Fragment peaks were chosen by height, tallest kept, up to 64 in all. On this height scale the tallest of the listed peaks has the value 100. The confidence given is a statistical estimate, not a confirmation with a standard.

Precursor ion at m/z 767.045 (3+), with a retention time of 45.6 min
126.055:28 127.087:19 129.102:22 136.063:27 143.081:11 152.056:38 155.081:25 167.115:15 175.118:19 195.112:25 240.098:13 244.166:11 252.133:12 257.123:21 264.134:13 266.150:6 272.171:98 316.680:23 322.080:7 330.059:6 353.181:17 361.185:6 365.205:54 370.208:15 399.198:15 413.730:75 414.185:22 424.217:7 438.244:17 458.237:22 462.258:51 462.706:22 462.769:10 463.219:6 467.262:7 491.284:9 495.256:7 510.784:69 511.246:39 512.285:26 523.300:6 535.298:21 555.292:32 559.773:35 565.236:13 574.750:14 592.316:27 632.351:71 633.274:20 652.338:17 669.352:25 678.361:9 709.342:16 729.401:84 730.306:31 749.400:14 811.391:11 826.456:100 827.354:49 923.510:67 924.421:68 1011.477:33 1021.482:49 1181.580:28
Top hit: AAQQLQQEGGLGPPPPPPPS(+79.97)PR (secure)
PTMs: phosphorylation on S20
Explained intensity: 67%
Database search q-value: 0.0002
Organism: Homo sapiens
Precursor neutral mass: 2298.113 Da
Annotation: 127.087 (internal-GP-CO), 143.081 (b(2)), 155.081 (internal-GP), 175.118 (y(1)), 195.112 (internal-PP), 252.133 (internal-GPP), 257.123 (internal-QQ), 272.171 (y(2)), 316.680 (y(6)-H3PO4 2+), 365.205 (y(7)-H3PO4 2+), 370.208 (internal-QQL), 399.198 (b(4)), 413.730 (y(8)-H3PO4 2+), 438.244 (y(4)-H3PO4), 462.258 (y(9)-H3PO4 2+), 495.256 (b(5)-NH3), 510.784 (y(10)-H3PO4 2+), 511.246 (y(9) 2+), 512.285 (b(5)), 535.298 (y(5)-H3PO4), 559.773 (y(10) 2+), 632.351 (y(6)-H3PO4), 633.274 (y(5)), 729.401 (y(7)-H3PO4), 826.456 (y(8)-H3PO4), 923.510 (y(9)-H3PO4), 924.421 (y(8)), 1011.477 (b(10)), 1021.482 (y(9)), 1181.580 (b(12))

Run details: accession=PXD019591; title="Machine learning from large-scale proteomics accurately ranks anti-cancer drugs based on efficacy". The analysed material came from Homo sapiens. Proteolysis was carried out with trypsin. What were the spectra measured on? Q Exactive Plus.